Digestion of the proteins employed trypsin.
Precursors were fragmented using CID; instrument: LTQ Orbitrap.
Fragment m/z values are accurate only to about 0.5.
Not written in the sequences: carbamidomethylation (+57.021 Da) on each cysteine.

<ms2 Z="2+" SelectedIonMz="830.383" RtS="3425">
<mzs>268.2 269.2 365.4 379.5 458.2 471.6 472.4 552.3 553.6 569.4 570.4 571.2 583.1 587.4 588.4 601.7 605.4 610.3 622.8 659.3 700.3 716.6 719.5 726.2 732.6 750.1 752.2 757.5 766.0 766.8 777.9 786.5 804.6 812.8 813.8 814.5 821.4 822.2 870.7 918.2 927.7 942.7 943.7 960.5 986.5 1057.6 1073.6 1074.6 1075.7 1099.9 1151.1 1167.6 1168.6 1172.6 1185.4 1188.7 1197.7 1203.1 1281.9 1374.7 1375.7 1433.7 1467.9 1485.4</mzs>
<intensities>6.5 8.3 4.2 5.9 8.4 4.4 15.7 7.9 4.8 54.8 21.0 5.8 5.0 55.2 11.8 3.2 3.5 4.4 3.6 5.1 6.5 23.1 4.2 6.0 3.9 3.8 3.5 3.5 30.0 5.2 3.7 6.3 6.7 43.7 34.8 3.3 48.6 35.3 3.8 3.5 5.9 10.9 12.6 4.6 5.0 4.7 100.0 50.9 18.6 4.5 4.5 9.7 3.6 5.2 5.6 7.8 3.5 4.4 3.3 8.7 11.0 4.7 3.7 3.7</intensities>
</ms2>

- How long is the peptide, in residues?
  Peptide length = 13 residues.

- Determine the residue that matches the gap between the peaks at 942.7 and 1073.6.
  The observed gap, 130.9, agrees with the residue mass of methionine (M), 131.0.

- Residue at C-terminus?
  R (arginine).

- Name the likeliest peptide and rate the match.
  1. ERGEDMPEIQNWR (99%)

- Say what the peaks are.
  y8 1073.6, b5 587.4, b5-H2O 569.4, y8 M+1 1074.6, p-H2O++ 821.4, y12++ 766.0, y5 716.6, b4 472.4, b5 M+1 588.4, y7 942.7, b10-H2O 1167.6, y11 1374.7, y3-NH3 458.2, b2-NH3 269.2, y9 1188.7, b6-H2O 700.3, b2-H2O 268.2, b9 1057.6

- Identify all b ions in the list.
  b4, b5 and b9.

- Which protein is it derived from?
  Probable phosphoketolase (GUK36_31700, A0A444IER3, Rhizobium leguminosarum), residues 777 to 789 (not unique: other genes encoding it, 1).